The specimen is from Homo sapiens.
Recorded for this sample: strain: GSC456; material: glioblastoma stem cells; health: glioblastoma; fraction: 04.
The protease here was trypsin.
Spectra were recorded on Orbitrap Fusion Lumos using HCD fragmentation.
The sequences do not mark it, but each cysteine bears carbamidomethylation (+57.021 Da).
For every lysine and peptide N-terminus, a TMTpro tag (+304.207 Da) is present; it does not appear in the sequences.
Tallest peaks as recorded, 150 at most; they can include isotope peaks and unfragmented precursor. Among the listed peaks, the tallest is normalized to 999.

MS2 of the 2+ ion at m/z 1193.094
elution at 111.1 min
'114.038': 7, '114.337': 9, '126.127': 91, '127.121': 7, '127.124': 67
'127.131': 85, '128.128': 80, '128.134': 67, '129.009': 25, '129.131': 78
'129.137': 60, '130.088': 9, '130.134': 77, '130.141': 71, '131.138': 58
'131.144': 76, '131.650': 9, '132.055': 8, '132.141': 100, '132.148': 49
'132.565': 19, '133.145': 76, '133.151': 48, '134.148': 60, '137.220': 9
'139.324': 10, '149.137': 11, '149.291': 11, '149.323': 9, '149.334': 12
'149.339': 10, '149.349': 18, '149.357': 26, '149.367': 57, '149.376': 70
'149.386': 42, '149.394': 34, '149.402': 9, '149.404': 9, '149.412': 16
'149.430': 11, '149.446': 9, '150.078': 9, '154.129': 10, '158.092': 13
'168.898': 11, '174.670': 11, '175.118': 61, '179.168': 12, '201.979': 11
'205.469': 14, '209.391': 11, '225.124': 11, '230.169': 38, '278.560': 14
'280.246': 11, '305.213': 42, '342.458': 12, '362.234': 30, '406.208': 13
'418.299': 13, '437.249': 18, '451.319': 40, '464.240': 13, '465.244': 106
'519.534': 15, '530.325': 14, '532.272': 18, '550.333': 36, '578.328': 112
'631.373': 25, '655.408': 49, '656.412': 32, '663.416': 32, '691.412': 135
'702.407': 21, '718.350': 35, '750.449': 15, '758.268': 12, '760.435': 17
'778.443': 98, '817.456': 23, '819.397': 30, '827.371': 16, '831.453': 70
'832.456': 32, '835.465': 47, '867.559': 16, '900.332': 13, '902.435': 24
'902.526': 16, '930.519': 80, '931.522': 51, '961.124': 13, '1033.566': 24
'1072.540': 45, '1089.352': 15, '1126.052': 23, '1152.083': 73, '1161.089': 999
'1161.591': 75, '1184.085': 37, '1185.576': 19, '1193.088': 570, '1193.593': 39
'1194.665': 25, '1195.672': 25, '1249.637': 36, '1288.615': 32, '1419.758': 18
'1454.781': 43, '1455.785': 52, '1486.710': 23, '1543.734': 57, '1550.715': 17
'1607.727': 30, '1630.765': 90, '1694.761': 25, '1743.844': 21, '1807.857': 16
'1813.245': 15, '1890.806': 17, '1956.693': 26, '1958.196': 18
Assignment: CLLSGPTSEGLM(+15.99)TWELDR
Probability: 99%
PTMs: oxidation on M12
Molecular formula: C96[13C]7H166N24[15N]2O34S2
Intensity explained: 72%
Bonds covered: 11 of 17
Taxon: Homo sapiens
Stretches of unproven order: P6-T7, S8-E9, G10-M12, E15-D17
Fragment annotation:
- 126.127: reporter ion
- 127.121: reporter ion
- 127.124: reporter ion
- 127.131: reporter ion
- 128.128: reporter ion
- 128.134: reporter ion
- 129.131: reporter ion
- 129.137: reporter ion
- 130.134: reporter ion
- 130.141: reporter ion
- 131.138: reporter ion
- 131.144: reporter ion
- 132.141: reporter ion
- 132.148: reporter ion
- 133.145: reporter ion
- 133.151: reporter ion
- 134.148: reporter ion
- 158.092: y1-NH3
- 175.118: y1
- 305.213: whole tag
- 437.249: a1
- 465.244: b1
- 532.272: y4
- 550.333: a2
- 578.328: b2
- 663.416: a3
- 691.412: b3
- 718.350: y5
- 750.449: a4
- 760.435: b4-H2O
- 778.443: b4
- 817.456: b5-H2O
- 819.397: y6
- 835.465: b5
- 902.435: y7-CH4SO
- 1033.566: b7
- 1072.540: y9-CH4SO
- 1161.089: parent-CH4SO++
- 1161.591: parent-CH4SO++ iso1
- 1184.085: parent-H2O++
- 1193.088: parent++
- 1193.593: parent++ iso1
- 1249.637: b9
- 1288.615: y11-CH4SO
- 1486.710: y13-CH4SO
- 1543.734: y14-CH4SO
- 1550.715: y13
- 1607.727: y14
- 1630.765: y15-CH4SO
- 1694.761: y15
- 1743.844: y16-CH4SO
- 1807.857: y16